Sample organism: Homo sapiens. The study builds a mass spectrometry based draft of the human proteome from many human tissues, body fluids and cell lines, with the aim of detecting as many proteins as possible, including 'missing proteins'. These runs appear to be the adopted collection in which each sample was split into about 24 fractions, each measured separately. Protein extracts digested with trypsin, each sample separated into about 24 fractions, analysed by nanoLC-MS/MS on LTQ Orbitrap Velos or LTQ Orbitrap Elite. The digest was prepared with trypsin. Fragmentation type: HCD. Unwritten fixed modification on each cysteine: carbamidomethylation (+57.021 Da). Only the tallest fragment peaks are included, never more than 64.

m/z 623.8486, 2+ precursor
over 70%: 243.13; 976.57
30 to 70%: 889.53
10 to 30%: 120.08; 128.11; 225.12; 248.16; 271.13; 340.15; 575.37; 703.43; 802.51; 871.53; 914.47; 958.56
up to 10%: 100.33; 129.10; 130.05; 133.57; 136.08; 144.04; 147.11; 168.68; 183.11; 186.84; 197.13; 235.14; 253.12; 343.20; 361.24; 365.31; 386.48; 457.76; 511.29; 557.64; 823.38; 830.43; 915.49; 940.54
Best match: [+42.0106]-DLSSVQTLLTK
Reliability: confident, 99%
Chemical formula: C54H95N13O20
Monoisotopic mass: 1245.6816 Da
Precursor mass error: +0.8 ppm
Backbone bonds with an ion: 8 of 10
Protein: Spectrin alpha chain, non-erythrocytic 1 (SPTAN1, Q13813)
Protein positions: 2007-2017
Taxon: Homo sapiens
Stretches of unproven order: D1-L2, T7-L8
Peak labels: 147.11 -> y1 | 248.16 -> y2 | 361.24 -> y3 | 575.37 -> y5 | 703.43 -> y6 | 802.51 -> y7 | 889.53 -> y8 | 976.57 -> y9 | 271.13 -> b2 | 129.10 -> y1-H2O | 871.53 -> y8-H2O | 958.56 -> y9-H2O | 253.12 -> b2-H2O | 340.15 -> b3-H2O | 130.05 -> a1 | 243.13 -> a2